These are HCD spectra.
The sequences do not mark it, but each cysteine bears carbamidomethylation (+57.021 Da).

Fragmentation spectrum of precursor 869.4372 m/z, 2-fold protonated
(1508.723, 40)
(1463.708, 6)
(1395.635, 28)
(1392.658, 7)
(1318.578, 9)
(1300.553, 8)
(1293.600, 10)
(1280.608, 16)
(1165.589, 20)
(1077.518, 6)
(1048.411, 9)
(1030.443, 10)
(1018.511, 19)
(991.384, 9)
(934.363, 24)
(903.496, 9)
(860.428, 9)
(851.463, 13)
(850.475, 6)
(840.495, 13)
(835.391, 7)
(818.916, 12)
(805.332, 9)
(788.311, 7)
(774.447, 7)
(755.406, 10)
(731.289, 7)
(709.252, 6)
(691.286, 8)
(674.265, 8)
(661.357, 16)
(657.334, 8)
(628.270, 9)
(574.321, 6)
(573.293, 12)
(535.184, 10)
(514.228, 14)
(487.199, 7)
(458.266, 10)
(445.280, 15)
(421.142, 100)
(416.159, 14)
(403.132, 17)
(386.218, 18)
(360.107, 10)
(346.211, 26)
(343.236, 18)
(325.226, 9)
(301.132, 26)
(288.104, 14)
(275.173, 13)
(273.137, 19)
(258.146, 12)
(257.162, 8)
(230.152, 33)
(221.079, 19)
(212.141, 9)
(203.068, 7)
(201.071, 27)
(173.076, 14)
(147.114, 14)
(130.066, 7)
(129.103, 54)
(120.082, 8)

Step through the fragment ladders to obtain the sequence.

The precursor is at m/z 869.4372, its charge is 2+, and its neutral mass is 1736.860 Da.

The y ladder begins at 19.018 (water plus a proton) and is read from the C-terminus:
y1 147.114: +128.096 = K
y2 275.173: +128.059 = Q
y3 346.211: +71.038 = A
y4 445.280: +99.069 = V
y5 574.321: +129.041 = E
y6 661.357: +87.036 = S
y7 774.447: +113.090 = L/I
y8 903.496: +129.049 = E
y9 1018.511: +115.015 = D
y10 1165.589: +147.078 = F
y11 1280.608: +115.019 = D
y12 1395.635: +115.027 = D
y13 1508.723: +113.088 = L/I
How far from the last y ion to MH+? 229.14 = a gap that could be K + T

Stepping through the b ions from the N-terminus, beginning from a proton (1.007):
b2 230.152: +229.145 = a gap that could be K + T
b3 343.236: +113.084 = L/I
b4 458.266: +115.030 = D
b5 573.293: +115.027 = D
b7 835.391: +262.098 = a gap that could be D + F, or M + M
b9 1077.518: +242.127 = a gap that could be E + L/I, or K + N
b11 1293.600: +216.082 = a gap that could be D + T, or E + S
b12 1392.658: +99.058 = V
b13 1463.708: +71.050 = A
From the last b ion to the whole peptide (MH+ - H2O): 256.15 = a gap that could be K + Q

Combined: (229.145 Da)LDDFDELSEVAQK. These steps give only the mass of each gap. Leu and Ile weigh the same, so both are written L.

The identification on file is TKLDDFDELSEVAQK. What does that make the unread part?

Gap 229.145 -> TK (229.143)
The whole peptide comes to 1736.847 Da, against 1736.860 measured.

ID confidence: very strong, 99%
Matched peaks:
120.082 → imm(F)
129.103 → y1-H2O
147.114 → y1
212.141 → b2-H2O
230.152 → b2
257.162 → y2-H2O
258.146 → y2-NH3
275.173 → y2
325.226 → b3-H2O
343.236 → b3
346.211 → y3
445.280 → y4
458.266 → b4
573.293 → b5
574.321 → y5
661.357 → y6
774.447 → y7
818.916 → y14 2+
835.391 → b7
860.428 → parent-H2O 2+
903.496 → y8
1018.511 → y9
1077.518 → b9
1165.589 → y10
1280.608 → y11
1293.600 → b11
1392.658 → b12
1395.635 → y12
1463.708 → b13
1508.723 → y13